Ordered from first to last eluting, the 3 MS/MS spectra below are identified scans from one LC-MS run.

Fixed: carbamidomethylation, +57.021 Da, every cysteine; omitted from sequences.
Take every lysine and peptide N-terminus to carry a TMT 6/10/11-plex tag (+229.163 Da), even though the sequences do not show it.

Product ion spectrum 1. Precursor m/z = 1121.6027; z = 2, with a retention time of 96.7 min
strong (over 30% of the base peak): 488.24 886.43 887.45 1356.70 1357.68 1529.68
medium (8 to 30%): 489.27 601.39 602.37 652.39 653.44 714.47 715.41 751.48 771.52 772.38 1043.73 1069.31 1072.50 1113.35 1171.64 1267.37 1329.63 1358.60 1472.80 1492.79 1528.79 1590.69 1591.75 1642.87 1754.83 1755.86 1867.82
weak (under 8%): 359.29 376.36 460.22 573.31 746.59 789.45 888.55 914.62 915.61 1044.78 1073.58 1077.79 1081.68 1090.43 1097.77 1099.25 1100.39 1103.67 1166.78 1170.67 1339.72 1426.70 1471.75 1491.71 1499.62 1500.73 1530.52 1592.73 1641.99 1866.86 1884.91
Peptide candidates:
#1 EEIIGN[Deamidated]GEQQYVYLK, 99%
Modified residues: deamidation on N6 | Bond coverage: 10 of 14 | Protein match: Endoribonuclease LACTB2 (LACTB2, Q53H82) | Neutral mass: 2241.191 Da
Interpreted peaks:
* 376.36 = y1
* 460.22 = a2
* 488.24 = b2
* 573.31 = a3
* 601.39 = b3
* 602.37 = b3 M+1
* 652.39 = y3
* 653.44 = y3 M+1
* 714.47 = b4
* 715.41 = b4 M+1
* 751.48 = y4
* 771.52 = b5
* 886.43 = b6
* 887.45 = b6 M+1
* 914.62 = y5
* 1072.50 = b8
* 1073.58 = b8 M+1
* 1113.35 = prec-NH3²⁺
* 1170.67 = y7
* 1339.72 = y9-NH3
* 1356.70 = y9
* 1471.75 = y10
* 1491.71 = b11
* 1528.79 = y11
* 1590.69 = b12
* 1641.99 = y12
* 1754.83 = y13
* 1755.86 = y13 M+1
* 1866.86 = b14

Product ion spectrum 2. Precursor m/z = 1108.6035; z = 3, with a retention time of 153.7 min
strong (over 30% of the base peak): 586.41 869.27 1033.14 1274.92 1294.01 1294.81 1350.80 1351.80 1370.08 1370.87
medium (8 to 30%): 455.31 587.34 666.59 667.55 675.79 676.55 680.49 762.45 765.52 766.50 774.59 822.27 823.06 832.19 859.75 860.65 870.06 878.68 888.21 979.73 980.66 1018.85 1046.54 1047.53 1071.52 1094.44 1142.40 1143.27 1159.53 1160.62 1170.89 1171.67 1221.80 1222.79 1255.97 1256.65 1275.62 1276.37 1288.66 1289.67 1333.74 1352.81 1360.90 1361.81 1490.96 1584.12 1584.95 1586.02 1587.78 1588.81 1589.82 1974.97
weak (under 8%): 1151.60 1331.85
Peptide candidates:
#1 DGNASGTTLLEALDCILPPTRPTDKPL, 90%
Modified residues: only the fixed ones | Bond coverage: 7 of 26 | Neutral mass: 3322.789 Da
Interpreted peaks:
* 586.41 = y3
* 680.49 = b12²⁺
* 869.27 = y13²⁺
* 1018.85 = y16²⁺
* 1046.54 = b9
* 1159.53 = b10
* 1160.62 = b10 M+1
* 1288.66 = b11
* 1289.67 = b11 M+1
* 1331.85 = a12
* 1333.74 = y10-NH3
* 1350.80 = y10
* 1370.08 = b24²⁺
* 1587.78 = b14

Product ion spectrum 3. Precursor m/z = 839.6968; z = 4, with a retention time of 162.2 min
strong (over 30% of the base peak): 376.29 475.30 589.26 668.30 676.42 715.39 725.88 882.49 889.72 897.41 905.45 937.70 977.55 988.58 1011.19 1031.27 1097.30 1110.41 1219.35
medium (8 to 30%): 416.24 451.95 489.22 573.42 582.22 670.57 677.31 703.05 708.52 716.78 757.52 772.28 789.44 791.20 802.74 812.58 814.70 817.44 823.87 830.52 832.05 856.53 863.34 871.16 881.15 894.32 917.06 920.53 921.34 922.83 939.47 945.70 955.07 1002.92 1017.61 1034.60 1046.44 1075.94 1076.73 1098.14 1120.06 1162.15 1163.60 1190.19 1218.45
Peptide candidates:
#1 LVDISYGGEN[Deamidated]GFNQAIELSTEVLSNVK, 85%
#2 LVDISYGGENGFN[Deamidated]QAIELSTEVLSNVK, 5%
Modified residues: deamidation on N10 | Bond coverage: 16 of 26 | Protein match: Eukaryotic peptide chain release factor subunit 1 (ETF1, P62495) | Neutral mass: 3354.758 Da
Interpreted peaks for the first candidate:
* 376.29 = y1
* 475.30 = y2
* 589.26 = y3
* 670.57 = b4
* 676.42 = y4
* 677.31 = y4 M+1
* 757.52 = b5
* 789.44 = y5
* 889.72 = b15-H2O²⁺
* 920.53 = b6
* 921.34 = b6 M+1
* 937.70 = y15²⁺
* 955.07 = b16²⁺
* 977.55 = b7
* 1011.19 = y16²⁺
* 1017.61 = y7
* 1034.60 = b8
* 1075.94 = b18²⁺
* 1097.30 = y18²⁺
* 1163.60 = b9
* 1190.19 = y20²⁺

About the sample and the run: The sample under study is from Homo sapiens. Conditions of this sample: fraction: 17. Digested with trypsin. MS/MS on Orbitrap Fusion Lumos, fragmentation by CID. The fragment scans are low resolution (about ±0.5 m/z).